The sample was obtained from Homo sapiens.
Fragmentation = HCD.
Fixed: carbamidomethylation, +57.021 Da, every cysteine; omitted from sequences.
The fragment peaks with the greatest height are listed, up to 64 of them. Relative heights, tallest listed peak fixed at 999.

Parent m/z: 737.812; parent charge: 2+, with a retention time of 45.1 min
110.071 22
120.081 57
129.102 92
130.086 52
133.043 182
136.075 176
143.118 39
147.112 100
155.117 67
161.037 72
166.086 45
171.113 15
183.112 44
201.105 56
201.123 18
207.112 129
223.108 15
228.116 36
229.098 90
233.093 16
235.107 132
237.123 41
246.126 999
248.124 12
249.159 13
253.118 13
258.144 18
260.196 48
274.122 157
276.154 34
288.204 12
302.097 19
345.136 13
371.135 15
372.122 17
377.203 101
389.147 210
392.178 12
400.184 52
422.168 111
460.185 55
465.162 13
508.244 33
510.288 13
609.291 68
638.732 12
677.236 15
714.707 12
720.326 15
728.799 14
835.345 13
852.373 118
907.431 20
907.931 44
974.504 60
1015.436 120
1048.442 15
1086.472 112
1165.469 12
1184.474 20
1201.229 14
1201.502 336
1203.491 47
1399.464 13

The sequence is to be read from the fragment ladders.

For the precursor at m/z 737.812 in charge state 2+, the neutral mass is 1473.609 Da.

y ladder, read from the C-terminal end, beginning with water plus a proton (19.018):
y1 147.112: +128.094 = K
y2 276.154: +129.042 = E
y3 377.203: +101.049 = T
y4 508.244: +131.041 = M
y5 609.291: +101.047 = T
y7 852.373: +243.082 = a mass that would fit D + Q, or E + N, or G + W
y8 1015.436: +163.063 = Y
y9 1086.472: +71.036 = A
y10 1201.502: +115.030 = D
From the final y ion to the full peptide (MH+): 273.11 = a mass that would fit C(+57.02) + L/I, or S + W

b series read N-terminus first; origin at a proton (1.007):
b2 274.122: +273.115 = a mass that would fit C(+57.02) + L/I, or S + W
b3 389.147: +115.025 = D
b4 460.185: +71.038 = A

So far the sequence reads [gap 273.115]DAY[gap 243.082]TMTEK, with masses in place of the unread parts.

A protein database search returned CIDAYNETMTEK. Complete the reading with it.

C[Carbamidomethyl]I weighs 273.115, for the gap of 273.115.
NE weighs 243.086, for the gap of 243.082.
Its calculated mass is 1473.612 Da, and the precursor gives 1473.609.

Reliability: 99%
Annotation: y_1 147.112; y_2 276.154; y_3 377.203; y_4 508.244; y_5 609.291; y_7 852.373; y_8 1015.436; y_9 1086.472; y_10 1201.502; b_2 274.122; b_3 389.147; b_4 460.185; y_1-H2O 129.102; y_1-NH3 130.086; y_2-H2O 258.144; y_6-H2O 720.326; y_7-NH3 835.345; y_10-NH3 1184.474; b_3-H2O 371.135; a_1 133.043; a_2 246.126; precursor-H2O²⁺ 728.799; AY-CO internal 207.112; TM internal 233.093; AY internal 235.107; immonium Y 136.075